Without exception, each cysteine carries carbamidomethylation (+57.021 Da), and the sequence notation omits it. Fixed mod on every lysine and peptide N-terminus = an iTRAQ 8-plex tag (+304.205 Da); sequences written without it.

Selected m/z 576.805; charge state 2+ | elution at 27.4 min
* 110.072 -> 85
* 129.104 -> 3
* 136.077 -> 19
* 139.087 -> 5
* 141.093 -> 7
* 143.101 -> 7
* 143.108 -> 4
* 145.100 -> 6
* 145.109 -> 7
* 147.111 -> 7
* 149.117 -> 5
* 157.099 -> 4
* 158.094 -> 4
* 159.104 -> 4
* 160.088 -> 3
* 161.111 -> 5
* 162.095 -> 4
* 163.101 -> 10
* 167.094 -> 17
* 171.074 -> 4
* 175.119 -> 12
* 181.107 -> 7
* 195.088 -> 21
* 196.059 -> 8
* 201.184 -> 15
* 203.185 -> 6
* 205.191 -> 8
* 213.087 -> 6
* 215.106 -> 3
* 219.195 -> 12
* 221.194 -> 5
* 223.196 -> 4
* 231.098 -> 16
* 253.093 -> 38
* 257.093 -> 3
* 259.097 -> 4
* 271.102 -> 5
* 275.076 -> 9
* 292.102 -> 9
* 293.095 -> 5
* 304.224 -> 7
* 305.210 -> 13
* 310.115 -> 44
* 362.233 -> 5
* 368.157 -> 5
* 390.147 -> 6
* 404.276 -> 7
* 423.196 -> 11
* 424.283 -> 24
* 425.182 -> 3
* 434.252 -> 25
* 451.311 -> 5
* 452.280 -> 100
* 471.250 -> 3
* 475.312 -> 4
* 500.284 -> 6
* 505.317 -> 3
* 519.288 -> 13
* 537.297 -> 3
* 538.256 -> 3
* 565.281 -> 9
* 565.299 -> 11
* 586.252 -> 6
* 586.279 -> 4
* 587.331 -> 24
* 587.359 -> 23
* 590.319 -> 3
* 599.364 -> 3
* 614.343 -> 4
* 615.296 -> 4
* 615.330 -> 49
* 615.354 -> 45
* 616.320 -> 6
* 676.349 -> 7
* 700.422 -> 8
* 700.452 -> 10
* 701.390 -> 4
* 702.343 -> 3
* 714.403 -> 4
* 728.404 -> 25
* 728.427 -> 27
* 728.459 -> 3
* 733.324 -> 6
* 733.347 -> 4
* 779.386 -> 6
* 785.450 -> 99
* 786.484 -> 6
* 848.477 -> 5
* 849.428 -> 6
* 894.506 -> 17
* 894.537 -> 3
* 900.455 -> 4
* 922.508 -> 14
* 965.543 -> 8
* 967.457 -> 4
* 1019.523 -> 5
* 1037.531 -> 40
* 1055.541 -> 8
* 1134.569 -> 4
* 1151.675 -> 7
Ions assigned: 231.098 y2, 368.157 y3, 425.182 y4, 538.256 y5, 452.280 b1, 728.427 b3, 785.450 b4, 922.508 b5, 1037.531 b6, 213.087 y2-H2O, 1019.523 b6-H2O, 424.283 a1, 167.094 int GH-CO, 195.088 int GH, 253.093 int HD, 310.115 int GHD, 423.196 int IGHD, 110.072 H immonium, 136.077 Y immonium, 305.210 whole tag
Interpretation: FYIGHDP
Posterior probability: 90%
Elemental formula: C48[13C]7H77N12[15N]O14 | Bond coverage: 6 of 6 | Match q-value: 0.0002 | Precursor neutral mass: 1151.595 Da | Residues whose order the peaks leave open: none

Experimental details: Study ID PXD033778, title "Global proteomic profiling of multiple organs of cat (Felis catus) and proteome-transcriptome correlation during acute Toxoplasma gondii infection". The sample was taken from Felis catus. Sample conditions: time: 7 days post-infection. Protease used: trypsin. Spectra from TripleTOF 5600.